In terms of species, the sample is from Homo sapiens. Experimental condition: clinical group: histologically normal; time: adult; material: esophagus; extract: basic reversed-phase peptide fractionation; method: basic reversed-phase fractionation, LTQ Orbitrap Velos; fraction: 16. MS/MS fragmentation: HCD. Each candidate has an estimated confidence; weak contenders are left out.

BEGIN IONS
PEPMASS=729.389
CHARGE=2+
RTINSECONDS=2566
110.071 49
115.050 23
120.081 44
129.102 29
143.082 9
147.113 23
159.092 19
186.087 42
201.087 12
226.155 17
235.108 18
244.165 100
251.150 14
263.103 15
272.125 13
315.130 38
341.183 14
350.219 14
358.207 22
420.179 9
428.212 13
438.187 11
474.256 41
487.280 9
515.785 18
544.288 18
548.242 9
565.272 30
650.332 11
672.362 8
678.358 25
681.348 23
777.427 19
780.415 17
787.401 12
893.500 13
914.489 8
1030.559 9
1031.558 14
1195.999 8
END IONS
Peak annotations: immonium H (110.07), b1 (115.05), y1-H2O (129.10), y1 (147.11), immonium W (159.09), b2 (186.09), AE internal (201.09), y2-H2O (226.16), y2 (244.17), LH internal (251.15), b3 (315.13), y3-NH3 (341.18), HLV internal (350.22), y3 (358.21), b4 (428.21), HWN internal (438.19), HLVH internal (487.28), y8 2+ (515.79), y4 (544.29), b5 (565.27), y11 2+ (672.36), b6 (678.36), y5 (681.35), b7 (777.43), y6 (780.42), y7 (893.50), b8 (914.49), y8 (1030.56)
Candidates, best first:
1) (+43.01)-AAELHLVHWNPK: 0.99
Mods: carbamylation on the N-terminus; Formula: C67H100N20O17; Monoisotopic mass: 1456.7575 Da; Matched intensity: 76%; Backbone bonds with an ion: 11 of 11; Residues the ladder does not order: none